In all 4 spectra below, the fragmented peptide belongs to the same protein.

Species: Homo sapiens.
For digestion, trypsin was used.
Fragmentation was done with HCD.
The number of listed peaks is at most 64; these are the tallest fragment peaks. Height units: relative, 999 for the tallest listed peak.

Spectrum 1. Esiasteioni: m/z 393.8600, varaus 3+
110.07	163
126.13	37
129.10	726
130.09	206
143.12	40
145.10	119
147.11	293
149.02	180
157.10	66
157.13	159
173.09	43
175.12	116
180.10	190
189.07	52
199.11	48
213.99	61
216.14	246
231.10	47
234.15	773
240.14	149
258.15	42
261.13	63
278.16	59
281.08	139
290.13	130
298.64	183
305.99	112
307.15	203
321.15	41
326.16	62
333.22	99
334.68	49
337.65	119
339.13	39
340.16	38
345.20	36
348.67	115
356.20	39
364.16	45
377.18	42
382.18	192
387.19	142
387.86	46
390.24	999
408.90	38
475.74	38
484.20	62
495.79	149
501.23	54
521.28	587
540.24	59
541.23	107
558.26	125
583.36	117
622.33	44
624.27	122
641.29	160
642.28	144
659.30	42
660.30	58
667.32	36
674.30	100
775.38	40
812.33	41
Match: KEENGTMGVSK (90%)
Peaks accounted for:
129.10,y1-H2O
130.09,y1-NH3
147.11,y1
157.10,GV internal
189.07,MG internal
216.14,y2-H2O
234.15,y2
240.14,b2-H2O
258.15,b2
321.15,b6-H2O++
333.22,y3
387.19,b3
387.86,parent-H2O+++
390.24,y4
484.20,b4-NH3
501.23,b4
521.28,y5
540.24,b5-H2O
541.23,b5-NH3
558.26,b5
622.33,y6
641.29,b6-H2O
642.28,b6-NH3
659.30,b6
775.38,y8-H2O

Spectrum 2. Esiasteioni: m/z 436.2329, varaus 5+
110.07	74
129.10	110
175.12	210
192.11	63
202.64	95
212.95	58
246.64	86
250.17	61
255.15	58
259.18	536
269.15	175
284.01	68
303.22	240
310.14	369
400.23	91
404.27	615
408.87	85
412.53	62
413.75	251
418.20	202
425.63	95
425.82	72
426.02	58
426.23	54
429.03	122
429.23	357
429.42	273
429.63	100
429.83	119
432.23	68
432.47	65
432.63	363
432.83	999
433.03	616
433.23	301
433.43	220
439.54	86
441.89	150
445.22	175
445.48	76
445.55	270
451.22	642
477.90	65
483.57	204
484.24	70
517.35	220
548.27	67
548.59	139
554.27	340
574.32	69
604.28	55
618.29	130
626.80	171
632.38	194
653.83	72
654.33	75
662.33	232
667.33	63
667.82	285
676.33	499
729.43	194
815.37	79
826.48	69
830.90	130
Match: KRDHSNNDREVPPDLTKR (99%)
Peaks accounted for:
110.07,immonium H
175.12,y1
192.11,b3-NH3++
202.64,y3++
250.17,y4-H2O++
259.18,y4++
269.15,b4++
303.22,y2
310.14,PPD internal
400.23,b3
404.27,y3
413.75,y7++
418.20,b10+++
432.63,parent-H2O^5
432.83,parent-NH3^5
433.03,parent-NH3^5 isotope
433.23,parent-NH3^5 2nd isotope
433.43,parent-NH3^5 3rd isotope
451.22,b11+++
483.57,b12+++
517.35,y4
554.27,b14+++
618.29,b10-NH3++
626.80,b10++
632.38,y5
667.33,b11-H2O++
667.82,b11-NH3++
676.33,b11++
729.43,y6
826.48,y7
830.90,b14++

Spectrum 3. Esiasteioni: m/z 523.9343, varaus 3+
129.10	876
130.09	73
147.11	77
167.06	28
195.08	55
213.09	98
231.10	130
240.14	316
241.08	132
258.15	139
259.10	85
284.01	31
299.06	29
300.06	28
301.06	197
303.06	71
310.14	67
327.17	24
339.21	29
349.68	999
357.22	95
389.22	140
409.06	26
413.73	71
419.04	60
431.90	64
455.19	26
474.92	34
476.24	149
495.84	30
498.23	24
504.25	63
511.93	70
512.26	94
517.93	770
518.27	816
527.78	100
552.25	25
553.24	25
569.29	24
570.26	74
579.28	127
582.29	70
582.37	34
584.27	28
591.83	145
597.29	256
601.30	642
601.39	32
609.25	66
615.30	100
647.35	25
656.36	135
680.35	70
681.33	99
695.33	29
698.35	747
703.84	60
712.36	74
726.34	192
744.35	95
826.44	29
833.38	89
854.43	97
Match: EEEKVEKPPDNQK (99%)
Peaks accounted for:
129.10,y1-H2O
130.09,y1-NH3
147.11,y1
213.09,PD internal
231.10,a2
241.08,b2-H2O
258.15,y2-NH3
259.10,b2
310.14,PPD internal
339.21,EKV-H2O internal
349.68,y6++
357.22,EKV internal
389.22,y3
413.73,y7++
455.19,PDNQ internal
476.24,b8-H2O++
498.23,b4-H2O
504.25,y4
517.93,parent-H2O+++
518.27,parent-H2O+++ isotope
527.78,y9++
552.25,PPDNQ internal
582.29,b10-H2O++
584.27,y5-NH3
591.83,y10++
597.29,b5-H2O
601.30,y5
615.30,b5
647.35,y11-H2O++
656.36,y11++
680.35,y6-H2O
681.33,y6-NH3
698.35,y6
703.84,b12-NH3++
712.36,y12-NH3++
726.34,b6-H2O
744.35,b6
826.44,y7
854.43,b7-H2O

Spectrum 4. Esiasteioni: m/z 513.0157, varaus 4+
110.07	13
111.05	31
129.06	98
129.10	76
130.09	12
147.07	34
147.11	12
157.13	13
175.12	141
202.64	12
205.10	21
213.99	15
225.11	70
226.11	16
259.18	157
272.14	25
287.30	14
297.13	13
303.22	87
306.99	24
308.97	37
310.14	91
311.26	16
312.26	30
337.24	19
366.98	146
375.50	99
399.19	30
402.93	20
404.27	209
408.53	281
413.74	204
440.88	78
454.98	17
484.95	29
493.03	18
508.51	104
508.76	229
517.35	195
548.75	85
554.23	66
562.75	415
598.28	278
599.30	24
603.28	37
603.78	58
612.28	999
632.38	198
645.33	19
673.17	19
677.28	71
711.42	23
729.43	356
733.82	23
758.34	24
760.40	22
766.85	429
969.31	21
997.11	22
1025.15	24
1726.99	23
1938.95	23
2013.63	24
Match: RDHSNNDREVPPDLTKR (99%)
Peaks accounted for:
110.07,immonium H
175.12,y1
202.64,y3++
205.10,b3++
259.18,y4++
272.14,b2
303.22,y2
310.14,PPD internal
375.50,b9+++
404.27,y3
408.53,b10+++
413.74,y7++
440.88,b11+++
508.51,parent-H2O++++
508.76,parent-NH3++++
517.35,y4
554.23,b9-NH3++
562.75,b9++
603.28,b10-H2O++
612.28,b10++
632.38,y5
711.42,y6-H2O
729.43,y6
758.34,b13-NH3++
766.85,b13++

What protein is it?
THO complex subunit 2 (THOC2, Q8NI27).